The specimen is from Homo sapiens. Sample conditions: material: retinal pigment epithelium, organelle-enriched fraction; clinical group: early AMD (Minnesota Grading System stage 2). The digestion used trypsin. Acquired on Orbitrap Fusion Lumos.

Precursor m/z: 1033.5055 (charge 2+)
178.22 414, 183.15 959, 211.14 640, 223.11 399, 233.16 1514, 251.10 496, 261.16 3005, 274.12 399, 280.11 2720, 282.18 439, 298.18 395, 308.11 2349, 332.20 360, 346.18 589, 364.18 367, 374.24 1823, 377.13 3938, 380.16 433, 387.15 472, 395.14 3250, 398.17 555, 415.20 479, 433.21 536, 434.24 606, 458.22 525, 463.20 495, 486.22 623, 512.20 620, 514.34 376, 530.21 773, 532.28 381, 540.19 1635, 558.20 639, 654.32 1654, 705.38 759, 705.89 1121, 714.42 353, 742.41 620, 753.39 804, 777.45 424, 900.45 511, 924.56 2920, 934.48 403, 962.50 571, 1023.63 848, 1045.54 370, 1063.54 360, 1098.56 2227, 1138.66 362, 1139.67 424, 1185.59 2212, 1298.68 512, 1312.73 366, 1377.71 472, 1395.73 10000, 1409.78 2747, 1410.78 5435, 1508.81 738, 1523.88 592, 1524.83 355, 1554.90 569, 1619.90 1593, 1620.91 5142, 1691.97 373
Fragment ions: 434.24 (y3 +TWK); 654.32 (y5 +GY); 753.39 (y6 +V); 1098.56 (y9 +PTF); 1185.59 (y10 +S); 1298.68 (y11 +I); 1395.73 (y12 +P); 1508.81 (y13 +L); 308.11 (b2 +C(cam)F); 395.14 (b3 +S); 558.20 (b4 +Y); 1377.71 (y12-H2O); 377.13 (b3-H2O); 540.19 (b4-H2O); 280.11 (a2); 530.21 (a4); 183.15 (internal LP-CO); 211.14 (internal LP); 223.11 (internal SY-CO); 251.10 (internal SY); 298.18 (internal PIS); 346.18 (internal PTF); 380.16 (internal FSY-H2O); 398.17 (internal FSY); 433.21 (internal SPTF)
Likeliest peptide: C(cam)FSYLPISPTFVGYTWK, 0.99
Mods: carbamidomethylation on C1
Protein's organism: Homo sapiens
Measured neutral mass: 2064.996 Da
Stretches of unproven order: C1-F2, P9-F11, G13-Y14, T15-K17